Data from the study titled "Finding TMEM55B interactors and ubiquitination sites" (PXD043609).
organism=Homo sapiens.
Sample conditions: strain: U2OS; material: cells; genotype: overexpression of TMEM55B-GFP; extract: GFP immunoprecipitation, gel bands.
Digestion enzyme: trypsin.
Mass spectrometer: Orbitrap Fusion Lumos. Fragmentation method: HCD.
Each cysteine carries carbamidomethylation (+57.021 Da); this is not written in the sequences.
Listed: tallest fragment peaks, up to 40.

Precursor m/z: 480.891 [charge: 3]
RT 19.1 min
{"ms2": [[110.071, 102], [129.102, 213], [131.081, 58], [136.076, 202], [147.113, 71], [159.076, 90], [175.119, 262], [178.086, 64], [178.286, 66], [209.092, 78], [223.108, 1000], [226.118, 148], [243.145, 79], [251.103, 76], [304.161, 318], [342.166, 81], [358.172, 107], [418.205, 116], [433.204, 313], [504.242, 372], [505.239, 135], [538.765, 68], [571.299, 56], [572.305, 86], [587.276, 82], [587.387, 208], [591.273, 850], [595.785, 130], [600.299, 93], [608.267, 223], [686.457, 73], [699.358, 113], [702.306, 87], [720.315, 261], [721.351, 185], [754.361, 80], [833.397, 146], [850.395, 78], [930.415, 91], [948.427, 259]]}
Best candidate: SYNKDLESAEER (confidence 99%)
Mods: none; Chemical formula: C59H93N17O25; Monoisotopic mass: 1439.6529 Da; Protein's organism: Homo sapiens; Measured neutral mass: 1439.651 Da; Stretches of unproven order: S1-Y2
Labelled peaks: 175.119 (y1), 304.161 (y2), 433.204 (y3), 504.242 (y4), 591.273 (y5), 720.315 (y6), 833.397 (y7), 948.427 (y8), 538.765 (y9^2), 595.785 (y10^2), 251.103 (b2), 608.267 (b5), 721.351 (b6), 850.395 (b7), 702.306 (y6-H2O), 930.415 (y8-H2O), 587.276 (y10-NH3^2), 223.108 (a2), 131.081 (int SA-CO), 159.076 (int SA), 243.145 (int NK), 358.172 (int NKD), 136.076 (Y immonium)